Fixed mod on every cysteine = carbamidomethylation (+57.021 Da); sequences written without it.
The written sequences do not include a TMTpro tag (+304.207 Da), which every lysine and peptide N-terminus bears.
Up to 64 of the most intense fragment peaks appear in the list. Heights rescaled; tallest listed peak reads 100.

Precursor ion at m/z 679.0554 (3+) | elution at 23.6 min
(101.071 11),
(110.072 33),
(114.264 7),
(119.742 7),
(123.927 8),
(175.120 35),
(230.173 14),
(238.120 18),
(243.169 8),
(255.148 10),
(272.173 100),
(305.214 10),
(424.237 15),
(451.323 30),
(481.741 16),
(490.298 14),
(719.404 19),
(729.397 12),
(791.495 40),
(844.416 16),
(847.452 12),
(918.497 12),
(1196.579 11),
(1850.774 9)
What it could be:
- GQTQQAAPSAPGSVK (90%)
PTMs: only the fixed ones; Formula: C75[13C]14H149N21[15N]4O28; Monoisotopic mass: 2034.1355 Da; Share of listed intensity explained: 32%; Cleavages seen: 6 of 14; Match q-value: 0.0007; From protein: Protein sidekick-2 (Sdk2, Q6V4S5); Residues: 1721-1735; Taxon: Mus musculus; Precursor neutral mass: 2034.144 Da; Stretches of unproven order: G1-Q2, T3-Q4, A7-A10, P11-V14
Peak assignments: [(791.495, "y5"), (451.323, "y1"), (719.404, "b4"), (490.298, "b2"), (847.452, "b5"), (918.497, "b6"), (101.071, "immonium Q"), (305.214, "whole tag")]

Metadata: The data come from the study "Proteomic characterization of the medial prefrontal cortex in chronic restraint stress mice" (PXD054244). Taxon: Mus musculus. Experimental condition: material: medial prefrontal cortex. Proteolysis was carried out with trypsin. Instrument | Orbitrap Fusion Lumos.